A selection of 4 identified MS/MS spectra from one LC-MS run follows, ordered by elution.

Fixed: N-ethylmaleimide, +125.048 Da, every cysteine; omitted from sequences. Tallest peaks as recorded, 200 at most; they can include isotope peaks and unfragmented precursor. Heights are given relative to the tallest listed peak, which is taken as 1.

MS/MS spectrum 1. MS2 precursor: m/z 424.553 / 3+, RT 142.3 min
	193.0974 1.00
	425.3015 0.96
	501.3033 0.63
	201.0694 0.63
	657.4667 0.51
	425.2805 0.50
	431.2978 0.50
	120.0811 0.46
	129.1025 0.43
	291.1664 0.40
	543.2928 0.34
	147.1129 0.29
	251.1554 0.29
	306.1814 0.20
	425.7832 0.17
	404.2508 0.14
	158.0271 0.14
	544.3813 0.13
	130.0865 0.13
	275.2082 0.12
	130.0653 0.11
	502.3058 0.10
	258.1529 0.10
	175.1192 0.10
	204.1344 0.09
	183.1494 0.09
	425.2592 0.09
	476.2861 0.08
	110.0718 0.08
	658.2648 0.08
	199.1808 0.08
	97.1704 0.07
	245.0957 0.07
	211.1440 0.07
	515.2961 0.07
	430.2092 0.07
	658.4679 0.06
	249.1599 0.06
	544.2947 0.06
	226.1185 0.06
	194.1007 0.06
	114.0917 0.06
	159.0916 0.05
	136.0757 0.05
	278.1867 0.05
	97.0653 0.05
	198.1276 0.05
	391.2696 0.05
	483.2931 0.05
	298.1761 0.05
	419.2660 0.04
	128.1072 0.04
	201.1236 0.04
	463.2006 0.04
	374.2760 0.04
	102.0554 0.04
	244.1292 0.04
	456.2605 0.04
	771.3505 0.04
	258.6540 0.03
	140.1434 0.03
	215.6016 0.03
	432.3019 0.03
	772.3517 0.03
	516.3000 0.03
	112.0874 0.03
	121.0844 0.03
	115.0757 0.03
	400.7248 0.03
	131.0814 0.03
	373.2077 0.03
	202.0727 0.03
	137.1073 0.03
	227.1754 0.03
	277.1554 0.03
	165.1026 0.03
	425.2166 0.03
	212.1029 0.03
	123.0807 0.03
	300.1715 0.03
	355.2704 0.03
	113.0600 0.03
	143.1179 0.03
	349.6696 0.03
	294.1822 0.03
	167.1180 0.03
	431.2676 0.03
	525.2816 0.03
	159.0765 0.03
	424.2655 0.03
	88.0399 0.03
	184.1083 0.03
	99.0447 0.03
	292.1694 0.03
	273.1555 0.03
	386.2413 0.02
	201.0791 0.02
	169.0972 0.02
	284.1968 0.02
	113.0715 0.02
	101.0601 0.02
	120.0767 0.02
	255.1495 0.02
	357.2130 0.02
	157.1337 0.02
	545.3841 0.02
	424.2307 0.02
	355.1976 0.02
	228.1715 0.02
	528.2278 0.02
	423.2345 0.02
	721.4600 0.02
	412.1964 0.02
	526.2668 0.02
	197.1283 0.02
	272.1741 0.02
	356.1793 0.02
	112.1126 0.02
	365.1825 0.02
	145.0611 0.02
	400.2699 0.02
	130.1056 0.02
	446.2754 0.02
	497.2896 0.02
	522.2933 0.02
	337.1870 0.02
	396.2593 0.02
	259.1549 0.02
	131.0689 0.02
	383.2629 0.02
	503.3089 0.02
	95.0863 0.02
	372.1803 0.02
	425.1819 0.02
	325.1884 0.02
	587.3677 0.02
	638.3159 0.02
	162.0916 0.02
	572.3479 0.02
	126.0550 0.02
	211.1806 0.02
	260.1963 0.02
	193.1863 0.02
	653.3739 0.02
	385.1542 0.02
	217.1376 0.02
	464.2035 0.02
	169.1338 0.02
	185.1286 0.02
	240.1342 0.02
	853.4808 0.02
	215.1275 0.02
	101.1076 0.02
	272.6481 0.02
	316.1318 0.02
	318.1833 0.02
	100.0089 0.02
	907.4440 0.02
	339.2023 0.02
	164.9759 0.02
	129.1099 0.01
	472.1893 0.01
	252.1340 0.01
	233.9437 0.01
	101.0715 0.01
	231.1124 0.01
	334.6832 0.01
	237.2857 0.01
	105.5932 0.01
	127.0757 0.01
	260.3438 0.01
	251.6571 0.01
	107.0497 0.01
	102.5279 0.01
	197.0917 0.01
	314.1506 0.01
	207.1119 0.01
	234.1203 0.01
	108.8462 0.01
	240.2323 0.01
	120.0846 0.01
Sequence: DKWLCPLSGK
Assignment confidence: 0.99
Competing matches: none
Bond coverage: 8 of 9 | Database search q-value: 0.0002 | Stretches of unproven order: D1-K2
Fragment annotation: 88.0399 a1 | 101.1076 Imm-K | 129.1025 y1-H2O | 130.0865 y1-NH3 | 147.1129 y1 | 159.0916 Imm-W | 204.1344 y2 | 226.1185 b2-H2O | 244.1292 b2 | 251.1554 y5²⁺ | 251.6571 y5²⁺ M+1 | 273.1555 y3-H2O | 291.1664 y3 | 292.1694 y3 M+1 | 298.1761 PLS internal | 355.1976 PLSG internal | 356.1793 y6-H2O²⁺ | 365.1825 y6²⁺ | 386.2413 y4-H2O | 404.2508 y4 | 412.1964 b3-H2O | 430.2092 b3 | 483.2931 y5-H2O | 501.3033 y5 | 502.3058 y5 M+1 | 503.3089 y5 M+2 | 515.2961 a4 | 516.3000 a4 M+1 | 525.2816 b4-H2O | 526.2668 b4-NH3 | 528.2278 WLC internal | 543.2928 b4 | 544.2947 b4 M+1 | 771.3505 b5 | 772.3517 b5 M+1

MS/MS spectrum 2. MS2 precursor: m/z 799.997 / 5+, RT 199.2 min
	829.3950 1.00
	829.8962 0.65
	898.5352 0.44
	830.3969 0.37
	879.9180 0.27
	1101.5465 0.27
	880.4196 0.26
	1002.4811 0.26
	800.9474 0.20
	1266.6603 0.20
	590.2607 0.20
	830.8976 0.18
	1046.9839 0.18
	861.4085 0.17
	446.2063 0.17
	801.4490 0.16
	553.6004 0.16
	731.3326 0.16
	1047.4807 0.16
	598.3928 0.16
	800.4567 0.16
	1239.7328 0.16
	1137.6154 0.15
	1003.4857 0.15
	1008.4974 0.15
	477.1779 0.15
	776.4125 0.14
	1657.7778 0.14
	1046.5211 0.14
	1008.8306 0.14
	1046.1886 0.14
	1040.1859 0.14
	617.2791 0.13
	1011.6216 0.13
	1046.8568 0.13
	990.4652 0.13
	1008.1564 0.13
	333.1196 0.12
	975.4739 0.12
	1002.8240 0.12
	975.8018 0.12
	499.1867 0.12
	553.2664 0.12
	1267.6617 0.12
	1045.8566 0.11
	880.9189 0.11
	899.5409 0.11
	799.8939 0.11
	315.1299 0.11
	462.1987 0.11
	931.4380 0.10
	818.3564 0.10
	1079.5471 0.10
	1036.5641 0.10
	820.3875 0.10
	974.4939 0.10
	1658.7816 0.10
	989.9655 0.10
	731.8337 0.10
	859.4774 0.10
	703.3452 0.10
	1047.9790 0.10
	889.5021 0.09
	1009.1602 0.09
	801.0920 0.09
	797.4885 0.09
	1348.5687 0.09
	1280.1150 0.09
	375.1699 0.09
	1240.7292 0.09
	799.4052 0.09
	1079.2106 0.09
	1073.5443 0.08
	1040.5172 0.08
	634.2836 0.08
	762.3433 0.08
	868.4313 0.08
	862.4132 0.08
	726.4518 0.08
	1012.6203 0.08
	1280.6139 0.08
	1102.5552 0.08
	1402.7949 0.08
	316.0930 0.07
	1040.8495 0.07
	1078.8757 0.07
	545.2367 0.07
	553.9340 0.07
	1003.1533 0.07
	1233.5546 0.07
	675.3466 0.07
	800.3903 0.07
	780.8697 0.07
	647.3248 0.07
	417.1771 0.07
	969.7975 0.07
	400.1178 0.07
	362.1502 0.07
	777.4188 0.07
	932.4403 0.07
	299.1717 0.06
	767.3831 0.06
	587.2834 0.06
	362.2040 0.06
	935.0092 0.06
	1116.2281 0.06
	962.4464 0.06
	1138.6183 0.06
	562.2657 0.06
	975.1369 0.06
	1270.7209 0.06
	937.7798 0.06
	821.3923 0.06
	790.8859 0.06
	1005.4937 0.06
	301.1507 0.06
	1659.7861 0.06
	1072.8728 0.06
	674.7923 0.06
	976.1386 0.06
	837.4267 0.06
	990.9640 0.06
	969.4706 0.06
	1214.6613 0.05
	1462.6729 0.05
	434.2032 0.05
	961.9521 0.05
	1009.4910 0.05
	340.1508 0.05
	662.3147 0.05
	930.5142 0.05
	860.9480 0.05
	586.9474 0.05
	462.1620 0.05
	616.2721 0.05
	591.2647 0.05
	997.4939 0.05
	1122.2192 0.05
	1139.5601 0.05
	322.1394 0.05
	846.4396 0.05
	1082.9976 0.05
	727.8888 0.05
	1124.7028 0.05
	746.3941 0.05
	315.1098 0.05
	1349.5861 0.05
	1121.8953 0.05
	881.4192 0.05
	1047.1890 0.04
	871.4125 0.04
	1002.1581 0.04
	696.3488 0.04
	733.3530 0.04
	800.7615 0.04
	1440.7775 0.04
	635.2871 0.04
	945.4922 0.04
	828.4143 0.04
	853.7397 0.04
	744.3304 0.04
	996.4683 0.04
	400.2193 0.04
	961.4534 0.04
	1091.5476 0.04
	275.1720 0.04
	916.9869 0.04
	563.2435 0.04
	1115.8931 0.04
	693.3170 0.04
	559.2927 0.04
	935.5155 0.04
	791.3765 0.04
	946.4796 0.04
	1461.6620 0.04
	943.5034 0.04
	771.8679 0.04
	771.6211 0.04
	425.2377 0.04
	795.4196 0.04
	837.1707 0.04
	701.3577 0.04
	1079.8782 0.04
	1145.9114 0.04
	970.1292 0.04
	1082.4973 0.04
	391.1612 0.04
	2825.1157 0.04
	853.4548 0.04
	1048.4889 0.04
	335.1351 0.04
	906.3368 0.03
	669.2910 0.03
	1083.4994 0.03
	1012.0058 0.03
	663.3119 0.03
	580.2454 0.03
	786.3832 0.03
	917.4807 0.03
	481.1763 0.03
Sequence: GAADFTAQVIVLNHPGQIANGYTPVLDCHTAHIACK
Assignment confidence: 0.99
Competing matches: none
Bond coverage: 26 of 35 | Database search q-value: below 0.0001 | Stretches of unproven order: G1-D4, L12-H14, P15-I18, C35-K36
Fragment annotation: 299.1717 AQV internal | 301.1507 TAQ internal | 315.1299 b4 | 322.1394 GYT internal | 335.1351 NGY internal | 375.1699 y2 | 400.2193 TAQV internal | 425.2377 PVLD internal | 434.2032 a5 | 446.2063 y3 | 462.1987 b5 | 545.2367 b6-H2O | 553.2664 y13³⁺ | 553.6004 y13³⁺ M+1 | 553.9340 y13³⁺ M+2 | 559.2927 y4 | 563.2435 b6 | 586.9474 y14³⁺ | 587.2834 y14³⁺ M+1 | 616.2721 b7-H2O | 617.2791 y9²⁺ | 634.2836 b7 | 635.2871 b7 M+1 | 674.7923 y10²⁺ | 696.3488 y5 | 731.3326 y11²⁺ | 731.8337 y11²⁺ M+1 | 744.3304 b8-H2O | 762.3433 b8 | 767.3831 y6 | 771.8679 y12-H2O²⁺ | 780.8697 y12²⁺ | 820.3875 y13-H2O²⁺ | 829.3950 y13²⁺ | 829.8962 y13²⁺ M+1 | 830.3969 y13²⁺ M+2 | 830.8976 y13²⁺ M+3 | 853.7397 y22³⁺ | 861.4085 b9 | 862.4132 b9 M+1 | 868.4313 y7 | 871.4125 y14-NH3²⁺ | 879.9180 y14²⁺ | 880.4196 y14²⁺ M+1 | 880.9189 y14²⁺ M+2 | 881.4192 y14²⁺ M+3 | 916.9869 b18²⁺ | 917.4807 b18²⁺ M+1 | 943.5034 b19-H2O²⁺ | 961.4534 y15²⁺ | 961.9521 y15²⁺ M+1 | 962.4464 y15²⁺ M+2 | 974.4939 b10 | 975.1369 y25³⁺ | 975.4739 y25³⁺ M+1 | 975.8018 y25³⁺ M+2 | 976.1386 y25³⁺ M+3 | 989.9655 y16²⁺ | 990.4652 y16²⁺ M+1 | 990.9640 y16²⁺ M+2 | 1005.4937 y8 | 1008.1564 y26³⁺ | 1008.4974 y26³⁺ M+1 | 1008.8306 y26³⁺ M+2 | 1009.1602 y26³⁺ M+3 | 1045.8566 y27³⁺ | 1046.1886 y27³⁺ M+1 | 1046.5211 y27³⁺ M+2 | 1046.8568 y27³⁺ M+3 | 1046.9839 y17²⁺ | 1047.4807 y17²⁺ M+1 | 1047.9790 y17²⁺ M+2 | 1048.4889 y17²⁺ M+3 | 1078.8757 y28³⁺ | 1079.2106 y28³⁺ M+1 | 1079.5471 y28³⁺ M+2 | 1079.8782 y28³⁺ M+3 | 1082.4973 y18²⁺ | 1082.9976 y18²⁺ M+1 | 1083.4994 y18²⁺ M+2 | 1233.5546 y9 | 1280.1150 y22²⁺ | 1280.6139 y22²⁺ M+1 | 1348.5687 y10 | 1461.6620 y11 | 1462.6729 y11 M+1 | 1657.7778 y13 | 1658.7816 y13 M+1 | 1659.7861 y13 M+2

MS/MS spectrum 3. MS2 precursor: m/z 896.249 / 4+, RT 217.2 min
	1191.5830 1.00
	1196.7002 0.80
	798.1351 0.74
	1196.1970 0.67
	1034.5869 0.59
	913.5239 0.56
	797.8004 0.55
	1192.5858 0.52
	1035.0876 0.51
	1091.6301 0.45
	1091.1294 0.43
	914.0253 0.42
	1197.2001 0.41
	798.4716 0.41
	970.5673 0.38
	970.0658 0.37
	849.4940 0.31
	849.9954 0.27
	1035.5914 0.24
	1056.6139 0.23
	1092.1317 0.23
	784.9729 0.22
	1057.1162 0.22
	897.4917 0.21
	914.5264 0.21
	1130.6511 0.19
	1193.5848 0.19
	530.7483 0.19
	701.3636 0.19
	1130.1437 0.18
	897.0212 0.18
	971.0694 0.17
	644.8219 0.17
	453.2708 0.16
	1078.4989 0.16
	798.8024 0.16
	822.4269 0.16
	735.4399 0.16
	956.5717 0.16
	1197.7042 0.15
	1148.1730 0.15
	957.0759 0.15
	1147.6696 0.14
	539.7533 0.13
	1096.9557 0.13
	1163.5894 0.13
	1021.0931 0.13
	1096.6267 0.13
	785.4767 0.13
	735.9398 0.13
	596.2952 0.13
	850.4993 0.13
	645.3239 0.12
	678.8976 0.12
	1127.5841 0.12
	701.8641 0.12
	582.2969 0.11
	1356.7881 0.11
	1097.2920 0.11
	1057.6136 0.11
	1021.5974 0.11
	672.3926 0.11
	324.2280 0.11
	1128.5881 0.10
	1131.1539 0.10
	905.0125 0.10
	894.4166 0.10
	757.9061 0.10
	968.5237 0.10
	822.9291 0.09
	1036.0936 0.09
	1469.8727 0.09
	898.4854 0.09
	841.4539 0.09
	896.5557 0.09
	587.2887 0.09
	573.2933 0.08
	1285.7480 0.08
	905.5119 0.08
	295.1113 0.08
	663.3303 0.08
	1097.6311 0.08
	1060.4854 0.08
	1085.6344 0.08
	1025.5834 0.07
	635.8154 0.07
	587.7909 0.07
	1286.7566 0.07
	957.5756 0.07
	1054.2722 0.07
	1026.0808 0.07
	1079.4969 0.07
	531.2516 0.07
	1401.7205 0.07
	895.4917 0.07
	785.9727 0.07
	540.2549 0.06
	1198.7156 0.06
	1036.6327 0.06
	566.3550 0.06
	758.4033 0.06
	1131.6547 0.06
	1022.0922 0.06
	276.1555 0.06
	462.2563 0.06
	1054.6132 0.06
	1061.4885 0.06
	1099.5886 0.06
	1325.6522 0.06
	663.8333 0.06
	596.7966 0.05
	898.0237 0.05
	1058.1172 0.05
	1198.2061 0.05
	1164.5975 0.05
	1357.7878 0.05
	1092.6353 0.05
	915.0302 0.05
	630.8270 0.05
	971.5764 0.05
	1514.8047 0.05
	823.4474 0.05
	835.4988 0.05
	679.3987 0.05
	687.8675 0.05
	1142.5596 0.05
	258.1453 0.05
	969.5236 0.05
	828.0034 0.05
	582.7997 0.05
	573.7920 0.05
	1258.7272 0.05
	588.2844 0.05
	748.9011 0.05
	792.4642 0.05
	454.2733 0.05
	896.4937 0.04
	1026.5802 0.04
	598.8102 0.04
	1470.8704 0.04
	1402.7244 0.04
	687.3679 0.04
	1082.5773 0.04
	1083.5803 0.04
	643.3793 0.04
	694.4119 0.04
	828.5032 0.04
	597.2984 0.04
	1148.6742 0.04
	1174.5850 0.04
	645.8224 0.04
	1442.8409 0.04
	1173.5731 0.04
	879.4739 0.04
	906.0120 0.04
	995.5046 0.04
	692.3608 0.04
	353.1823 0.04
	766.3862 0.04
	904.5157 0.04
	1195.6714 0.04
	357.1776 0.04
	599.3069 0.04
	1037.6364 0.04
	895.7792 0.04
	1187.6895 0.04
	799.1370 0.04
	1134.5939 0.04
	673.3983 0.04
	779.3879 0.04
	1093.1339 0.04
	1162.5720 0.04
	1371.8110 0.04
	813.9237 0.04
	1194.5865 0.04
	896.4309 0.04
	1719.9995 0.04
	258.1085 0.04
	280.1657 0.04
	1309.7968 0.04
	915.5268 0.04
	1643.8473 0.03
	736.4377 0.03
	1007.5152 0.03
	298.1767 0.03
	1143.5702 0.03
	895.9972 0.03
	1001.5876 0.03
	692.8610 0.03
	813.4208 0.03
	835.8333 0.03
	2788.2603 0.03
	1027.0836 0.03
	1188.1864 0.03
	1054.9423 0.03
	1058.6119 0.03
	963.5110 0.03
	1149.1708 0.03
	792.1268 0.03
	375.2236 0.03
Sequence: FM[Oxidation]QSLRDPSLPLLELQEVIASISGRIPISVEK
Assignment confidence: 0.99
Competing matches: none
Bond coverage: 20 of 31 | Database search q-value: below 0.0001 | Protein match: Acetyl-CoA carboxylase, isoform A (Acc, A1Z784) | Stretches of unproven order: F1-M2, Q3-R6, P8-S9, S21-I22, S23-I26, P27-I28, E31-K32
Fragment annotation: 258.1085 QE internal | 258.1453 y2-H2O | 276.1555 y2 | 280.1657 PSL-H2O internal | 295.1113 b2 | 298.1767 PSL internal | 324.2280 LPL internal | 357.1776 QEV internal | 375.2236 y3 | 453.2708 PLLE internal | 454.2733 PLLE internal M+1 | 462.2563 y4 | 530.7483 b9-H2O²⁺ | 531.2516 b9-H2O²⁺ M+1 | 539.7533 b9²⁺ | 540.2549 b9²⁺ M+1 | 566.3550 PLLEL internal | 587.2887 b10-H2O²⁺ | 587.7909 b10-H2O²⁺ M+1 | 596.2952 b10²⁺ | 596.7966 b10²⁺ M+1 | 597.2984 b10²⁺ M+2 | 635.8154 b11-H2O²⁺ | 643.3793 y12²⁺ | 644.8219 b11²⁺ | 645.3239 b11²⁺ M+1 | 645.8224 b11²⁺ M+2 | 672.3926 y6 | 673.3983 y6 M+1 | 678.8976 y13²⁺ | 679.3987 y13²⁺ M+1 | 692.3608 b12-H2O²⁺ | 692.8610 b12-H2O²⁺ M+1 | 694.4119 PLLELQ internal | 701.3636 b12²⁺ | 701.8641 b12²⁺ M+1 | 735.4399 y14²⁺ | 735.9398 y14²⁺ M+1 | 736.4377 y14²⁺ M+2 | 748.9011 b13-H2O²⁺ | 757.9061 b13²⁺ | 758.4033 b13²⁺ M+1 | 779.3879 b6 | 784.9729 y15²⁺ | 785.4767 y15²⁺ M+1 | 785.9727 y15²⁺ M+2 | 797.8004 y22³⁺ | 798.1351 y22³⁺ M+1 | 798.4716 y22³⁺ M+2 | 798.8024 y22³⁺ M+3 | 813.4208 b14-H2O²⁺ | 813.9237 b14-H2O²⁺ M+1 | 822.4269 b14²⁺ | 822.9291 b14²⁺ M+1 | 835.4988 y23³⁺ | 835.8333 y23³⁺ M+1 | 849.4940 y16²⁺ | 849.9954 y16²⁺ M+1 | 850.4993 y16²⁺ M+2 | 894.4166 b7 | 904.5157 y17-H2O²⁺ | 905.0125 y17-NH3²⁺ | 905.5119 y17-NH3²⁺ M+1 | 906.0120 y17-NH3²⁺ M+2 | 913.5239 y17²⁺ | 914.0253 y17²⁺ M+1 | 914.5264 y17²⁺ M+2 | 915.0302 y17²⁺ M+3 | 970.0658 y18²⁺ | 970.5673 y18²⁺ M+1 | 971.0694 y18²⁺ M+2 | 971.5764 y18²⁺ M+3 | 1007.5152 b17²⁺ | 1025.5834 y19-H2O²⁺ | 1026.0808 y19-H2O²⁺ M+1 | 1026.5802 y19-H2O²⁺ M+2 | 1027.0836 y19-H2O²⁺ M+3 | 1034.5869 y19²⁺ | 1035.0876 y19²⁺ M+1 | 1035.5914 y19²⁺ M+2 | 1036.0936 y19²⁺ M+3 | 1060.4854 b9-H2O | 1061.4885 b9-H2O M+1 | 1078.4989 b9 | 1079.4969 b9 M+1 | 1085.6344 y10 | 1091.1294 y20²⁺ | 1091.6301 y20²⁺ M+1 | 1092.1317 y20²⁺ M+2 | 1092.6353 y20²⁺ M+3 | 1096.6267 y30³⁺ | 1096.9557 y30³⁺ M+1 | 1097.2920 y30³⁺ M+2 | 1097.6311 y30³⁺ M+3 | 1127.5841 b10-CH4SO | 1128.5881 b10-CH4SO M+1 | 1147.6696 y21²⁺ | 1148.1730 y21²⁺ M+1 | 1148.6742 y21²⁺ M+2 | 1149.1708 y21²⁺ M+3 | 1163.5894 a10 | 1164.5975 a10 M+1 | 1173.5731 b10-H2O | 1174.5850 b10-H2O M+1 | 1187.6895 y22-NH3²⁺ | 1188.1864 y22-NH3²⁺ M+1 | 1191.5830 b10 | 1192.5858 b10 M+1 | 1193.5848 b10 M+2 | 1194.5865 b10 M+3 | 1196.1970 y22²⁺ | 1196.7002 y22²⁺ M+1 | 1197.2001 y22²⁺ M+2 | 1197.7042 y22²⁺ M+3 | 1285.7480 y12 | 1286.7566 y12 M+1 | 1356.7881 y13 | 1357.7878 y13 M+1 | 1401.7205 b12 | 1402.7244 b12 M+1 | 1469.8727 y14 | 1470.8704 y14 M+1 | 1514.8047 b13 | 1643.8473 b14

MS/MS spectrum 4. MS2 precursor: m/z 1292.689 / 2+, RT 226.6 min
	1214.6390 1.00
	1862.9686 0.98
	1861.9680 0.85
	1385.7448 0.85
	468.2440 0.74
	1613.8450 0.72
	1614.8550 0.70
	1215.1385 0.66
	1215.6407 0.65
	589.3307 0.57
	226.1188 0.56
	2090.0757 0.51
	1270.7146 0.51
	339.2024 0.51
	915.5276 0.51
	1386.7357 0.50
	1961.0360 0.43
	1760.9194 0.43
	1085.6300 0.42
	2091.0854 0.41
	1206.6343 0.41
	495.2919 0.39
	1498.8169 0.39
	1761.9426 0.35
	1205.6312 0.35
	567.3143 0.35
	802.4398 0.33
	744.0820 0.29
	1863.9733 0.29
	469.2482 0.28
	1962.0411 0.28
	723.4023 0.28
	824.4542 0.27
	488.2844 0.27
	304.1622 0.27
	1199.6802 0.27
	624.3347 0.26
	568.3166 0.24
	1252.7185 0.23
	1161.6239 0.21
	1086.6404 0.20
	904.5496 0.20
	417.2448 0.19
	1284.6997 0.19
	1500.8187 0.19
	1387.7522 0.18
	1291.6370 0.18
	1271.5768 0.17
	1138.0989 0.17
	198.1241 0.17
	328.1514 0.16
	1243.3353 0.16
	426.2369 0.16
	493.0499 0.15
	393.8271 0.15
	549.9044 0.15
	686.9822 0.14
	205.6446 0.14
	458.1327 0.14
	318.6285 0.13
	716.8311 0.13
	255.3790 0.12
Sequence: GVPQIEVTFDIDANGILNVTALER
Assignment confidence: 0.99
Competing matches: none
Bond coverage: 17 of 23 | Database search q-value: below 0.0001 | Protein match: Heat shock 70 kDa protein cognate 4 (Hsc70-4, P11147) | Stretches of unproven order: G1-V2, P3-I5, G15-I16, N18-V19, E23-R24
Fragment annotation: 198.1241 PQ-CO internal | 226.1188 PQ internal | 304.1622 y2 | 339.2024 PQI internal | 417.2448 y3 | 468.2440 PQIE internal | 469.2482 PQIE internal M+1 | 488.2844 y4 | 495.2919 b5 | 567.3143 PQIEV internal | 568.3166 PQIEV internal M+1 | 589.3307 y5 | 624.3347 b6 | 723.4023 b7 | 802.4398 y7 | 824.4542 b8 | 915.5276 y8 | 1085.6300 y10 | 1086.6404 y10 M+1 | 1199.6802 y11 | 1205.6312 y22-H2O²⁺ | 1214.6390 y22²⁺ | 1215.1385 y22²⁺ M+1 | 1215.6407 y22²⁺ M+2 | 1270.7146 y12 | 1385.7448 y13 | 1498.8169 y14 | 1613.8450 y15 | 1614.8550 y15 M+1 | 1760.9194 y16 | 1861.9680 y17 | 1862.9686 y17 M+1 | 1863.9733 y17 M+2 | 1961.0360 y18 | 1962.0411 y18 M+1 | 2090.0757 y19 | 2091.0854 y19 M+1

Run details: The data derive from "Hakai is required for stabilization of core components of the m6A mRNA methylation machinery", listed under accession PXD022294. Biological source: Drosophila melanogaster. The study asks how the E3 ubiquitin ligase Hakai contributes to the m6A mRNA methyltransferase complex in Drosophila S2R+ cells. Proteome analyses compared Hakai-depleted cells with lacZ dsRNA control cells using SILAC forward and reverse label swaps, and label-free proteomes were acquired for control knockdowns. Digestion was done with trypsin. Recorded with HCD fragmentation (instrument: Q Exactive Plus).